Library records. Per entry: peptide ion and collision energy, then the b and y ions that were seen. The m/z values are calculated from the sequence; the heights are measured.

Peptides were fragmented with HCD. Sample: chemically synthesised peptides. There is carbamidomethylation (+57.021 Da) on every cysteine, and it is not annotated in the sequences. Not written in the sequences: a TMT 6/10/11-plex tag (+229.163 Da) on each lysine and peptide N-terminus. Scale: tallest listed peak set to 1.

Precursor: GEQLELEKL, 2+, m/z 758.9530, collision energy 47
287.192(0.35) <b1>,
416.234(0.87) <b2>,
487.310(0.05) <y6(2+)>,
489.360(0.25) <y2>,
544.293(1.00) <b3>,
618.402(0.16) <y3>,
657.377(0.38) <b4>,
731.486(0.11) <y4>,
786.419(0.59) <b5>,
860.529(0.05) <y5>,
899.504(0.12) <b6>,
973.613(0.02) <y6>,
1028.546(0.06) <b7>

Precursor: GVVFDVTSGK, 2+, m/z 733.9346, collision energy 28
287.192(0.14) <b1>,
376.276(0.10) <y1>,
386.260(0.50) <b2>,
433.297(0.18) <y2>,
485.328(0.50) <b3>,
520.329(0.19) <y3>,
621.377(0.39) <y4>,
632.397(0.24) <b4>,
720.445(0.86) <y5>,
747.424(1.00) <b5>,
835.472(0.27) <y6>,
846.492(0.17) <b6>,
947.540(0.13) <b7>,
982.541(0.37) <y7>,
1034.572(0.08) <b8>,
1081.609(0.31) <y8>,
1180.677(0.06) <y9>

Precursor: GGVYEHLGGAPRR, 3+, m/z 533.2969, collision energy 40
175.119(0.46) <y1>,
214.640(0.02) <y3(2+)>,
287.192(0.04) <b1>,
307.180(0.02) <y6(2+)>,
344.213(0.09) <b2>,
363.722(0.05) <y7(2+)>,
428.273(0.03) <y3>,
432.252(0.08) <y8(2+)>,
436.727(0.30) <b6(2+)>,
443.282(0.41) <b3>,
493.269(0.02) <b7(2+)>,
496.773(0.01) <y9(2+)>,
499.310(0.01) <y4>,
521.780(0.02) <b8(2+)>,
550.290(0.04) <b9(2+)>,
556.331(0.04) <y5>,
585.809(0.01) <b10(2+)>,
606.345(0.43) <b4>,
613.353(0.28) <y6>,
656.349(0.02) <y12(2+)>,
712.386(0.03) <b12(2+)>,
726.437(0.13) <y7>,
735.387(1.00) <b5>,
863.496(0.02) <y8>,
872.446(0.06) <b6>,
985.530(0.01) <b7>,
992.538(0.01) <y9>,
1099.573(0.01) <b9>

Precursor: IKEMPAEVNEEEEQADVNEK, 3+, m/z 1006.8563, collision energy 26
376.276(0.39) <y1>,
415.281(0.20) <b3(2+)>,
480.801(0.18) <b4(2+)>,
505.318(0.24) <y2>,
619.361(0.93) <y3>,
629.367(0.52) <b7(2+)>,
678.902(0.60) <b8(2+)>,
718.430(0.46) <y4>,
735.923(0.36) <b9(2+)>,
800.444(0.94) <b10(2+)>,
833.457(1.00) <y5>,
864.966(0.91) <b11(2+)>,
904.494(0.94) <y6>,
929.487(0.88) <b12(2+)>,
960.595(0.14) <b4>,
994.008(0.87) <b13(2+)>,
1032.552(0.47) <y7>,
1058.038(1.00) <b14(2+)>,
1093.556(0.75) <b15(2+)>,
1151.070(0.57) <b16(2+)>,
1161.595(0.31) <y8>,
1200.604(0.35) <b17(2+)>,
1290.637(0.19) <y9>

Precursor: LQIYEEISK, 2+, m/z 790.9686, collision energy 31
343.254(0.87) <b1>,
376.276(0.37) <y1>,
463.308(0.66) <y2>,
471.313(0.98) <b2>,
576.392(0.39) <y3>,
584.397(0.70) <b3>,
705.434(0.44) <y4>,
747.460(0.35) <b4>,
834.477(0.49) <y5>,
876.503(0.43) <b5>,
997.540(1.00) <y6>,
1005.545(0.57) <b6>,
1110.624(0.54) <y7>,
1118.630(0.41) <b7>,
1205.661(0.21) <b8>,
1238.683(0.67) <y8>

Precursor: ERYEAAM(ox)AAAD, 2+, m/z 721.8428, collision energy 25
134.045(0.01) <y1>,
205.082(0.07) <y2>,
276.119(0.03) <y3>,
347.156(0.03) <y4>,
359.213(0.03) <b1>,
439.732(0.01) <b5(2+)>,
475.251(0.03) <b6(2+)>,
494.192(0.02) <y5>,
515.314(0.01) <b2>,
548.768(0.10) <b7(2+)>,
565.229(0.01) <y6>,
584.287(0.27) <b8(2+)>,
619.805(0.94) <b9(2+)>,
636.266(0.01) <y7>,
655.324(1.00) <b10(2+)>,
807.420(0.03) <b4>,
878.457(0.02) <b5>,
949.494(0.02) <b6>,
1084.473(0.01) <y10>,
1096.529(0.03) <b7>,
1167.567(0.02) <b8>,
1238.604(0.02) <b9>

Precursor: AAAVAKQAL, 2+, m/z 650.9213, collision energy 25
301.207(0.28) <b1>,
372.244(0.31) <b2>,
443.282(0.45) <b3>,
485.826(0.57) <b6(2+)>,
542.350(0.32) <b4>,
549.855(0.72) <b7(2+)>,
585.374(1.00) <b8(2+)>,
613.387(0.20) <b5>,
759.493(0.32) <y5>,
858.561(0.21) <y6>,
929.598(0.22) <y7>,
1000.635(0.28) <y8>

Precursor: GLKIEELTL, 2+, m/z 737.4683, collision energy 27
233.150(0.05) <y2>,
287.192(0.01) <b1>,
435.812(0.05) <b4(2+)>,
500.334(0.18) <b5(2+)>,
564.855(0.40) <b6(2+)>,
621.397(0.85) <b7(2+)>,
671.921(1.00) <b8(2+)>,
757.534(0.01) <b3>,
870.618(0.01) <b4>,
999.660(0.01) <b5>,
1074.661(0.02) <y7>,
1128.703(0.01) <b6>